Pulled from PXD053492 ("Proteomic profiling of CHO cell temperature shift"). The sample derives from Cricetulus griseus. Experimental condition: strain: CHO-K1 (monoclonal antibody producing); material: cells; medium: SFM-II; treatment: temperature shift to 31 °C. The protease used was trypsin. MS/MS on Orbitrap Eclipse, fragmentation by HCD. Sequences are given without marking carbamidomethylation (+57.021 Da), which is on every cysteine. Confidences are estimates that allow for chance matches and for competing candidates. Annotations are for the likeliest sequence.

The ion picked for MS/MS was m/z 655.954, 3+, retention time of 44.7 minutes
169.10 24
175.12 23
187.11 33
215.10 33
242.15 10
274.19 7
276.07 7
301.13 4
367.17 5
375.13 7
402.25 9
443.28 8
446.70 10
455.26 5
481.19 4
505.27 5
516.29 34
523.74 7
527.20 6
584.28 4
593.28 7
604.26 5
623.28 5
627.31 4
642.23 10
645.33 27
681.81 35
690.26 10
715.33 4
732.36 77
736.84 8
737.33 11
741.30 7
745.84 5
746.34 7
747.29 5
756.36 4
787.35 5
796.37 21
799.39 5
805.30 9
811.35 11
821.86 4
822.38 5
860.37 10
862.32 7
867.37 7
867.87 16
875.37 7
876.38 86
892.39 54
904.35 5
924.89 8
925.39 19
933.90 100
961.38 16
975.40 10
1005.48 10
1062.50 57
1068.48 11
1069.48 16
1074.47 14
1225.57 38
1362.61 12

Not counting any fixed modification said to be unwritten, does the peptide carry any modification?
None.

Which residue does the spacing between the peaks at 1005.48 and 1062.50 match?
The gap amounts to 57.02; the matching residue is glycine (G) at residue mass 57.02.

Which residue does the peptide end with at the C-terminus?
R, that is, arginine.

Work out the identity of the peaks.
175.12  y1
187.11  a2
215.10  b2
274.19  y2
276.07  internal DC
301.13  internal HY
367.17  internal TQH
375.13  b3
402.25  y3
446.70  y7++
481.19  b8++
516.29  y4
527.20  internal CTQH
645.33  y5
681.81  y11++
715.33  y6-NH3
732.36  y6
736.84  y12-H2O++
737.33  y12-NH3++
741.30  b6
745.84  y12++
746.34  y12++ iso1
796.37  y13++
867.37  y14-H2O++
867.87  y14-NH3++
875.37  y7-NH3
876.38  y14++
892.39  y7
904.35  b7
924.89  y15-H2O++
925.39  y15-NH3++
933.90  y15++
961.38  b8
1005.48  y8
1062.50  y9
1074.47  b9
1225.57  y10
1362.61  y11

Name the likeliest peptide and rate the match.
- VDCTQHYGLCSENQVR	firm, 99%